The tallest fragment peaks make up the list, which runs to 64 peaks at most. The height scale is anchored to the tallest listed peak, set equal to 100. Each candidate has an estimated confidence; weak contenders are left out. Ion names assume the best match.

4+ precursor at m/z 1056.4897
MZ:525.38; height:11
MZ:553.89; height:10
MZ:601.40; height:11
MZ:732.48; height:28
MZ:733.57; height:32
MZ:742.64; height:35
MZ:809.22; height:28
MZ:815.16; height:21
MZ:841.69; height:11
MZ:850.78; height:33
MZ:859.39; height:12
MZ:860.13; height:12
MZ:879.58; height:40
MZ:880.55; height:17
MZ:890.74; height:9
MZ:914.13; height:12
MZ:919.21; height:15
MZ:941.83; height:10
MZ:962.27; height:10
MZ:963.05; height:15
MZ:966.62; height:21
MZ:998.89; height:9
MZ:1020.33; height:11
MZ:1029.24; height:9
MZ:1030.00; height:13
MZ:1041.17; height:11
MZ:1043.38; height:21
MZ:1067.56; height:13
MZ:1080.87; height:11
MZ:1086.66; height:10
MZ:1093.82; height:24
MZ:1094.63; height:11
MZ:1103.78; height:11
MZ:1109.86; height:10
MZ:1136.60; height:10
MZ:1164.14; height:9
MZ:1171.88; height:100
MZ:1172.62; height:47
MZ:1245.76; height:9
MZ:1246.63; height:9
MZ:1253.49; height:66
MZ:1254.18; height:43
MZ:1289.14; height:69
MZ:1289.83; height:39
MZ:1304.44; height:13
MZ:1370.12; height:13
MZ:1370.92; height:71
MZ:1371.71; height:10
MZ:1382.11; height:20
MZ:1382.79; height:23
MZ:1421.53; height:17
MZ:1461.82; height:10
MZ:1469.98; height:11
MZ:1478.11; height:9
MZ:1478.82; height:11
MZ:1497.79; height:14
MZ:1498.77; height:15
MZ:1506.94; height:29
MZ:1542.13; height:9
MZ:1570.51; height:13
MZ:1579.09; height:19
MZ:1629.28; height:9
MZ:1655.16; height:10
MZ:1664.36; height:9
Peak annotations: y10 1136.60 | y13 1461.82 | y17(2+) 963.05 | y21(2+) 1171.88 | y22(2+) 1253.49 | y23(2+) 1289.14 | y24(2+) 1370.92 | y26(2+) 1478.11 | y27(2+) 1506.94 | y30(2+) 1629.28 | y34(3+) 1246.63 | b4 601.40 | b5 732.48 | b6 879.58 | b7 966.62 | b8 1067.56 | b12 1382.79 | b13(2+) 742.64 | b24(2+) 1382.11 | y25(2+) or b25-18(2+) 1421.53 | y29(2+) or b28-18(2+) 1579.09 | b6 iso1 880.55
Proposed peptide: [TMT6plex]-LSGNMFSTGSGNTYAYGVM[Oxidation]DSGYRPN[Deamidated]LSPEEAYDLGR
Reliability: favoured, 80%
Also possible: [TMT6plex]-LSGNMFSTGSGNTYAYGVM[Oxidation]DSGYRPNLSPEEAYDLGR as its M+1 isotope (outside chance, 5%)
From protein: Proteasome subunit beta type-8 (PSMB8, P28062)

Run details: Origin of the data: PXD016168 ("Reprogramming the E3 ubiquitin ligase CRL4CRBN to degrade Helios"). The sample was sourced from Homo sapiens. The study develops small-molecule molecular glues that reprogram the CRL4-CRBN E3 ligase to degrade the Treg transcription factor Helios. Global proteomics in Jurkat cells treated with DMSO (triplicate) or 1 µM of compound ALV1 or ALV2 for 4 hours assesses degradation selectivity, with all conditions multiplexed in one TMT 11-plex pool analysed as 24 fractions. Sample conditions: run type: fraction series; strain: Jurkat; material: cells; health: T-cell acute lymphoblastic leukemia cell line; time: 4 hours; tmt channels: vehicle (DMSO) x3, ALV1 1 µM, ALV2 1 µM; fraction: 17. The digest was prepared with trypsin. For these measurements the instrument was Orbitrap Fusion Lumos and fragmentation was done by CID. Fragments were measured at unit resolution, so match them within 0.5 m/z.